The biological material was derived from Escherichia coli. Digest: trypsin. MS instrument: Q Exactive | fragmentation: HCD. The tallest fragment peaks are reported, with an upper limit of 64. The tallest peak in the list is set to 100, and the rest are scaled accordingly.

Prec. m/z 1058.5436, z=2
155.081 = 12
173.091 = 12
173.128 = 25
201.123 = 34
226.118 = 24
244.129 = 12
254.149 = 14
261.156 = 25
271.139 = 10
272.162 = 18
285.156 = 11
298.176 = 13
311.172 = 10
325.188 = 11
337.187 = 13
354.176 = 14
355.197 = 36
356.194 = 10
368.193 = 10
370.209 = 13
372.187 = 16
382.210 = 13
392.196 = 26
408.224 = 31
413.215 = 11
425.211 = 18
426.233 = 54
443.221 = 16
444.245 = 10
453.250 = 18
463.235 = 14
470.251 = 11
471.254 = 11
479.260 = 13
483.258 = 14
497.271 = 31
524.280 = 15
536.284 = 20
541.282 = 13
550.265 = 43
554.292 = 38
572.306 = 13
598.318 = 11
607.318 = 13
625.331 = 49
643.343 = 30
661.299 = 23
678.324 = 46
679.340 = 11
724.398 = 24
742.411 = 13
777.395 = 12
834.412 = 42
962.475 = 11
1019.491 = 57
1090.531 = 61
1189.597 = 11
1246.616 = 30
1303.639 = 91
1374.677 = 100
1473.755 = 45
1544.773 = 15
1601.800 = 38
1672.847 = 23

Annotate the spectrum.
261.156 [y(2)+ +NK], 392.196 [y(3)+ +M], 463.235 [y(4)+ +A], 550.265 [y(5)+ +S], 678.324 [y(6)+ +Q], 777.395 [y(7)+ +V], 834.412 [y(8)+ +G], 962.475 [y(9)+ +Q], 1019.491 [y(10)+ +G], 1090.531 [y(11)+ +A], 1189.597 [y(12)+ +V], 1246.616 [y(13)+ +G], 1303.639 [y(14)+ +G], 1374.677 [y(15)+ +A], 1473.755 [y(16)+ +V], 1544.773 [y(17)+ +A], 1601.800 [y(18)+ +G], 1672.847 [y(19)+ +A], 201.123 [b(2)+ +SL], 272.162 [b(3)+ +A], 444.245 [b(5)+ +TA], 572.306 [b(7)+ +AG], 643.343 [b(8)+ +A], 742.411 [b(9)+ +V], 244.129 [y(2)-NH3+], 661.299 [y(6)-NH3+], 679.340 [y(15)-NH3++], 254.149 [b(3)-H2O+], 355.197 [b(4)-H2O+], 426.233 [b(5)-H2O+], 497.271 [b(6)-H2O+], 554.292 [b(7)-H2O+], 625.331 [b(8)-H2O+], 724.398 [b(9)-H2O+], 173.128 [a(2)+], 155.081 [AT-H2O internal], 173.091 [AT internal], 271.139 [AAGA internal], 285.156 [QGV internal], 356.194 [VAGQ internal], 372.187 [GVQS internal], 413.215 [QGVQ internal]

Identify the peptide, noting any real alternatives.
  SLATAAGAVAGGVAGQGVQSAMNK	firm, 99%

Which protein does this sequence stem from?
Outer membrane lipoprotein SlyB (slyB, P0A906), residues 85 to 108.

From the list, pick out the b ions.
b2, b3, b5, b7, b8 and b9.

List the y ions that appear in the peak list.
y2, y3, y4, y5, y6, y7, y8, y9, y10, y11, y12, y13, y14, y15, y16, y17, y18 and y19.